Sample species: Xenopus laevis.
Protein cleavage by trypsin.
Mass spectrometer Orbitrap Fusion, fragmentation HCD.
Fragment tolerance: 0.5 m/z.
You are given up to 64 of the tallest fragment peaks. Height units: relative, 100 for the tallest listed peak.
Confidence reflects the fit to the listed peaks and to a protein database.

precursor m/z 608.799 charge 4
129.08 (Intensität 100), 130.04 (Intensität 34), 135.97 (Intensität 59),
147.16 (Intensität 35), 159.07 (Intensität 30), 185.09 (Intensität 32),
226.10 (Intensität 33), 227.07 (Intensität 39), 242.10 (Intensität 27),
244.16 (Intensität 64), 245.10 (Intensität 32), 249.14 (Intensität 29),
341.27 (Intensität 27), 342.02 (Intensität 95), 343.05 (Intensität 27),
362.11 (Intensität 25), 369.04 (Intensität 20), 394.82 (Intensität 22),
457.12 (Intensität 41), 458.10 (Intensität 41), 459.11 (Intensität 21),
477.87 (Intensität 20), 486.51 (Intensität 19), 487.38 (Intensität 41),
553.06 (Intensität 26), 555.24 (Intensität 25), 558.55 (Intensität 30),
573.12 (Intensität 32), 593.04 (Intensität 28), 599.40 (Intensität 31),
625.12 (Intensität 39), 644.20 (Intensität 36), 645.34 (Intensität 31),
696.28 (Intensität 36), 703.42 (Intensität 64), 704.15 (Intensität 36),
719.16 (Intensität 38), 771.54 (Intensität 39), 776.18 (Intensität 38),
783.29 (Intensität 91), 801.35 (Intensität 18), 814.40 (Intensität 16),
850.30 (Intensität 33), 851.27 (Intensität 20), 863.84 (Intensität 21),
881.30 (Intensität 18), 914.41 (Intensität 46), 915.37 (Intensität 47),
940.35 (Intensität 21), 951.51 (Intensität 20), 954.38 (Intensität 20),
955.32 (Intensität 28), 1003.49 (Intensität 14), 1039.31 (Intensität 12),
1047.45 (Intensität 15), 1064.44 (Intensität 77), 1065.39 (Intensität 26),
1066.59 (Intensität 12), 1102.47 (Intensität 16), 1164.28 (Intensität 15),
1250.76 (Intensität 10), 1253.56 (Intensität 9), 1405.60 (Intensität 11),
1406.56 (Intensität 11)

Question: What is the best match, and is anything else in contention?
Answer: LKSKYDDITPEDIMSAAM(+15.99)YPK - near certain

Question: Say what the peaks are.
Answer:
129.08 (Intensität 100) [y1-H2O+], 130.04 (Intensität 34) [?], 135.97 (Intensität 59) [imm(Y)],
147.16 (Intensität 35) [y1+], 159.07 (Intensität 30) [?], 185.09 (Intensität 32) [?],
226.10 (Intensität 33) [y2-H2O+], 227.07 (Intensität 39) [?], 242.10 (Intensität 27) [b2+],
244.16 (Intensität 64) [y2+], 245.10 (Intensität 32) [?], 249.14 (Intensität 29) [?],
341.27 (Intensität 27) [?], 342.02 (Intensität 95) [?], 343.05 (Intensität 27) [?],
362.11 (Intensität 25) [?], 369.04 (Intensität 20) [?], 394.82 (Intensität 22) [?],
457.12 (Intensität 41) [b4+], 458.10 (Intensität 41) [?], 459.11 (Intensität 21) [?],
477.87 (Intensität 20) [?], 486.51 (Intensität 19) [?], 487.38 (Intensität 41) [?],
553.06 (Intensität 26) [?], 555.24 (Intensität 25) [?], 558.55 (Intensität 30) [?],
573.12 (Intensität 32) [?], 593.04 (Intensität 28) [?], 599.40 (Intensität 31) [?],
625.12 (Intensität 39) [y5+], 644.20 (Intensität 36) [?], 645.34 (Intensität 31) [?],
696.28 (Intensität 36) [y6+], 703.42 (Intensität 64) [b12++], 704.15 (Intensität 36) [?],
719.16 (Intensität 38) [?], 771.54 (Intensität 39) [?], 776.18 (Intensität 38) [?],
783.29 (Intensität 91) [y7+], 801.35 (Intensität 18) [?], 814.40 (Intensität 16) [?],
850.30 (Intensität 33) [b7+], 851.27 (Intensität 20) [b7+ isotope], 863.84 (Intensität 21) [?],
881.30 (Intensität 18) [?], 914.41 (Intensität 46) [y8+], 915.37 (Intensität 47) [?],
940.35 (Intensität 21) [b17++], 951.51 (Intensität 20) [?], 954.38 (Intensität 20) [?],
955.32 (Intensität 28) [?], 1003.49 (Intensität 14) [?], 1039.31 (Intensität 12) [?],
1047.45 (Intensität 15) [b9-NH3+], 1064.44 (Intensität 77) [b9+], 1065.39 (Intensität 26) [b9+ isotope],
1066.59 (Intensität 12) [?], 1102.47 (Intensität 16) [?], 1164.28 (Intensität 15) [?],
1250.76 (Intensität 10) [?], 1253.56 (Intensität 9) [?], 1405.60 (Intensität 11) [b12+],
1406.56 (Intensität 11) [b12+ isotope]

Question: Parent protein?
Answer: Pyruvate carboxylase (LOC108715122, A0A1L8GCZ4), residues 994 to 1014.

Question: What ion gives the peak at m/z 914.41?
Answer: The annotation at m/z 914.41 is y8+, which stands for the last 8 residues (MSAAMYPK), charge 1+.

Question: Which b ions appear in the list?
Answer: b2, b4, b7, b9, b12 and b17.

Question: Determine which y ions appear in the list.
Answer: y1, y2, y5, y6, y7 and y8.